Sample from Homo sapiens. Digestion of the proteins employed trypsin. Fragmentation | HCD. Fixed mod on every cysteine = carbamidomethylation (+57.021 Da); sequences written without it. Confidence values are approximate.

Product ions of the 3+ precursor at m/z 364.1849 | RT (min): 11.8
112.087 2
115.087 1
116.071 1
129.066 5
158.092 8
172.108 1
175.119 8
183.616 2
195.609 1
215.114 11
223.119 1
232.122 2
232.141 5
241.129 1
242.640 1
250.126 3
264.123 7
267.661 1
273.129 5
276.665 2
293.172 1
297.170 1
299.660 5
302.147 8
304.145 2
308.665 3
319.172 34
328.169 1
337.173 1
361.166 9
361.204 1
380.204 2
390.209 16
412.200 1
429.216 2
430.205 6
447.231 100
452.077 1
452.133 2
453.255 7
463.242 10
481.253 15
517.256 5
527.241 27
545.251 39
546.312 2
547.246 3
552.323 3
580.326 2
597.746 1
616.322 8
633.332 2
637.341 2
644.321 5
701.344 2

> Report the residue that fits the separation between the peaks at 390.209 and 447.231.
Observed difference: 57.022. Matching residue: glycine (G). Residue mass: 57.021.

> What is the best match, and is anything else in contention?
{"M[Oxidation]RGPSVGASGR": "99%"}

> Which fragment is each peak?
112.087 (immonium R-NH3), 129.066 (internal GA), 158.092 (y1-NH3), 175.119 (y1), 195.609 (y4++), 215.114 (y2-NH3), 232.141 (y2), 264.123 (b5-H2O++), 273.129 (b5++), 297.170 (b3-CH4SO), 302.147 (y3-NH3), 304.145 (b2), 319.172 (y3), 361.166 (b3), 390.209 (y4), 429.216 (y5-H2O), 430.205 (b9++), 447.231 (y5), 481.253 (b5-CH4SO), 517.256 (a5), 527.241 (b5-H2O), 545.251 (b5), 616.322 (a6), 633.332 (y7), 637.341 (b7-CH4SO), 644.321 (b6), 701.344 (b7)